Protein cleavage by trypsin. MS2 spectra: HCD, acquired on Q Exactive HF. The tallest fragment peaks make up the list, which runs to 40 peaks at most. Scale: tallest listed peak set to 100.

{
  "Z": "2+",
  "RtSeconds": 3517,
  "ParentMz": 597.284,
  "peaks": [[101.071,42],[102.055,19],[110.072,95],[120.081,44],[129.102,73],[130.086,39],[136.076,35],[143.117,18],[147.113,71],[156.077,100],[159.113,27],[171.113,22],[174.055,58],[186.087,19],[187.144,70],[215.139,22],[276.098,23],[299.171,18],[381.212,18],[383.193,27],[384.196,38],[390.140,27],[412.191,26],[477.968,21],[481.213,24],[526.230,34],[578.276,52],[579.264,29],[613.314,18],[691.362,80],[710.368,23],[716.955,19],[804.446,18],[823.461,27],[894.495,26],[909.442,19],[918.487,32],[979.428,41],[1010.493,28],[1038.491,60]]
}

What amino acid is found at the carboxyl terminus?
Histidine (H)

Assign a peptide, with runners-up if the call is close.
TLEDRFFEH - 0.95

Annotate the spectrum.
156.08 is y1 | 110.07 is imm. H | 187.14 is a2 | 1038.49 is b8 | 120.08 is imm. F | 979.43 is y7 | 1010.49 is a8 | 481.21 is y7-H2O^2 | 215.14 is b2 | 909.44 is b7 | 102.06 is imm. E

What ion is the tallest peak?
The ion observed at m/z 156.077 is y1. It represents the last residue (H), charge 1+.

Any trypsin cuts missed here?
Missed after R5; count 1.

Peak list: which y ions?
y1 and y7.